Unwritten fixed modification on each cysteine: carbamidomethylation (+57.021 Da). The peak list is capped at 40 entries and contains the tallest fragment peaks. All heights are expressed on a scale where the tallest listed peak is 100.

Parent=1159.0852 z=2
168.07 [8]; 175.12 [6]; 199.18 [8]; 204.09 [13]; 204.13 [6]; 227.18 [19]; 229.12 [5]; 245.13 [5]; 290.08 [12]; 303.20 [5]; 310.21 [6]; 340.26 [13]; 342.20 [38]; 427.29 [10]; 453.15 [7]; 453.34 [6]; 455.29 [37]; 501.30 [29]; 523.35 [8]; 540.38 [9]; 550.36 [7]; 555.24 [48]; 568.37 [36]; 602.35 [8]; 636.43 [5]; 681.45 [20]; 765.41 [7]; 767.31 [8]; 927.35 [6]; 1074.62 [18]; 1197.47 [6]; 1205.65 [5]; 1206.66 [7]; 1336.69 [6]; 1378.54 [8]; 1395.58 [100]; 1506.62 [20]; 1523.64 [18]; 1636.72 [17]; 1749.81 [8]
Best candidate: LLDILLLQPTGGGVCPDGYCR
How sure: 99%
Modified residues: only the fixed ones
Elemental formula: C101H165N27O31S2
Calculated monoisotopic mass: 2316.1606 Da
Error: -2.1 ppm
Bonds covered: 12 of 20
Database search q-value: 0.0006
Species: Dreissena polymorpha
Specificity: one end was not made by the enzyme
Order not shown by the fragments: P9-T10, G11-V14, P16-D17, G18-C20
Fragment ions:
168.07 [8] [none]; 175.12 [6] [y1+]; 199.18 [8] [a2+]; 204.09 [13] [none]; 204.13 [6] [none]; 227.18 [19] [b2+]; 229.12 [5] [LD internal]; 245.13 [5] [none]; 290.08 [12] [none]; 303.20 [5] [none]; 310.21 [6] [none]; 340.26 [13] [ILL internal]; 342.20 [38] [b3+]; 427.29 [10] [a4+]; 453.15 [7] [none]; 453.34 [6] [ILLL internal]; 455.29 [37] [b4+]; 501.30 [29] [none]; 523.35 [8] [none]; 540.38 [9] [a5+]; 550.36 [7] [b5-H2O+]; 555.24 [48] [y4+]; 568.37 [36] [b5+]; 602.35 [8] [none]; 636.43 [5] [none]; 681.45 [20] [b6+]; 765.41 [7] [none]; 767.31 [8] [y6+]; 927.35 [6] [y7+]; 1074.62 [18] [none]; 1197.47 [6] [y11+]; 1205.65 [5] [none]; 1206.66 [7] [none]; 1336.69 [6] [none]; 1378.54 [8] [y13-NH3+]; 1395.58 [100] [y13+]; 1506.62 [20] [y14-NH3+]; 1523.64 [18] [y14+]; 1636.72 [17] [y15+]; 1749.81 [8] [y16+]

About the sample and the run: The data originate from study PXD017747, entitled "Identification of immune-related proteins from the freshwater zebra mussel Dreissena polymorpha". The sample comes from Dreissena polymorpha. Enzyme: trypsin. MS used: Q Exactive HF.